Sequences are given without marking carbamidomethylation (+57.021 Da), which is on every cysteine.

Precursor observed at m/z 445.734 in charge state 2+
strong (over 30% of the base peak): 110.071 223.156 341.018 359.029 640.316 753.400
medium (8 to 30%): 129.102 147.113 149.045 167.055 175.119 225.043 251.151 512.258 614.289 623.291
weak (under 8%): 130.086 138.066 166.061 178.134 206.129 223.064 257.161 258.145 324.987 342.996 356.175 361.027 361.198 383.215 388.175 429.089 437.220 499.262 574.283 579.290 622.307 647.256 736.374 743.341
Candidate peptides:
- HIQEAHR, confident, 99%
PTMs: none
Calculated monoisotopic mass: 889.4518 Da
Residues the ladder does not order: none
Explained peaks: 175.119 is y(1) | 383.215 is y(3) | 512.258 is y(4) | 640.316 is y(5) | 753.400 is y(6) | 251.151 is b(2) | 579.290 is b(5) | 622.307 is y(5)-H2O | 623.291 is y(5)-NH3 | 736.374 is y(6)-NH3 | 361.198 is b(3)-H2O | 223.156 is a(2) | 437.220 is precursor-NH3++ | 110.071 is imm(H)

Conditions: Proteins were digested with trypsin. MS instrument: Orbitrap Exploris 480 | fragmentation: HCD.